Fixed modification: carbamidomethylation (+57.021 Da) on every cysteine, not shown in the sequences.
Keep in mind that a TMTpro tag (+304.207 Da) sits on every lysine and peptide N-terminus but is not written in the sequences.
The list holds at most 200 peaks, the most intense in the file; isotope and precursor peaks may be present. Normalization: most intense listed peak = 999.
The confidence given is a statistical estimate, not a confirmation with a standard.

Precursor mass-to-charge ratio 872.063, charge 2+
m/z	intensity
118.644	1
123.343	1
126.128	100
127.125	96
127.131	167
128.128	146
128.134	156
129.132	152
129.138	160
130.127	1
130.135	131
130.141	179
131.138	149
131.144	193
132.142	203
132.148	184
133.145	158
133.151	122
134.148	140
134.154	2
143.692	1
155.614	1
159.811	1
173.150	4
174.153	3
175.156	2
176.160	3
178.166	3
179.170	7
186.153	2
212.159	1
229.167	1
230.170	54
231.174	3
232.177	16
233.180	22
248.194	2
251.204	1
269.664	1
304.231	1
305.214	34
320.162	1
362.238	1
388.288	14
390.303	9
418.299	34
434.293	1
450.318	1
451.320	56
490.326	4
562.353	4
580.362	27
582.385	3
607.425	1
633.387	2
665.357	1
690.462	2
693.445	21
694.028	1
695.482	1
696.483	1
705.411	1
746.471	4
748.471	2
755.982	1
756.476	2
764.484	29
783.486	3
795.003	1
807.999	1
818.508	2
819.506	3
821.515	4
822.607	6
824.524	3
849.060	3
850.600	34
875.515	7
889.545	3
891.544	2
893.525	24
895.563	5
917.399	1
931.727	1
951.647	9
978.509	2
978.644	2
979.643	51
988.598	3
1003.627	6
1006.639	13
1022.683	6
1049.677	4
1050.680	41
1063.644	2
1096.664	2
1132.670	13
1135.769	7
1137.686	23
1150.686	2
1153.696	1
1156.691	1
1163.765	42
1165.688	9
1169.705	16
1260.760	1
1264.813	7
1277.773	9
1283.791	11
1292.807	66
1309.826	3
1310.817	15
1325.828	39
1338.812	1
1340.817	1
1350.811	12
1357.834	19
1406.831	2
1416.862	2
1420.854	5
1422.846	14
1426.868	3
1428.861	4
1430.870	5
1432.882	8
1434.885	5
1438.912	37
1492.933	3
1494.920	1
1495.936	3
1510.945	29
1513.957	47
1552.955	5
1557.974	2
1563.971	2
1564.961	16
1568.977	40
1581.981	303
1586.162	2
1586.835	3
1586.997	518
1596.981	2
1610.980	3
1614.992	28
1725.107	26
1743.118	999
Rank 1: LKEALEK [tentative, 55%]; or LKEAIEK [speculative, 30%]; or IKEAIEK [speculative, 5%]; or IKEALEK [speculative, 5%]
Precursor neutral mass: 1742.111 Da
Peak identities, assuming the first: reporter ion 126.128 | reporter ion 127.125 | reporter ion 127.131 | reporter ion 128.128 | reporter ion 128.134 | reporter ion 129.132 | reporter ion 129.138 | reporter ion 130.127 | reporter ion 130.135 | reporter ion 130.141 | reporter ion 131.138 | reporter ion 131.144 | reporter ion 132.142 | reporter ion 132.148 | reporter ion 133.145 | reporter ion 133.151 | reporter ion 134.148 | reporter ion 134.154 | tag ion 305.214 | a1 390.303 | b1 418.299 | y1-NH3 434.293 | y1 451.320 | y2-H2O 562.353 | y2 580.362 | b5(2+) 582.385 | y3 693.445 | y4-H2O 746.471 | y4 764.484 | a2 822.607 | b2 850.600 | y5-H2O 875.515 | y5 893.525 | a3 951.647 | b3 979.643 | a4 1022.683 | b4 1050.680 | a5 1135.769 | b5 1163.765 | a6 1264.813 | b6 1292.807 | y6 1325.828 | prec 1743.118

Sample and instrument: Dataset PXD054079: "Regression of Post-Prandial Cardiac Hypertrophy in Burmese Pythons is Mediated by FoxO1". The biological source of the sample is Python bivittatus. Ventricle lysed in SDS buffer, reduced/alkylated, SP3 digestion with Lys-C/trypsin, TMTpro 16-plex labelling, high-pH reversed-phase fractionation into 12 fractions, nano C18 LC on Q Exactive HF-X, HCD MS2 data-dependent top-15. Sample conditions: material: heart ventricle tissue; mixed: pooled feeding timepoints (TMT multiplex). The proteins were cleaved with trypsin. The instrument used was Q Exactive HF-X. Multiply charged fragments may be listed at their singly charged m/z, since the data were charge-deconvoluted.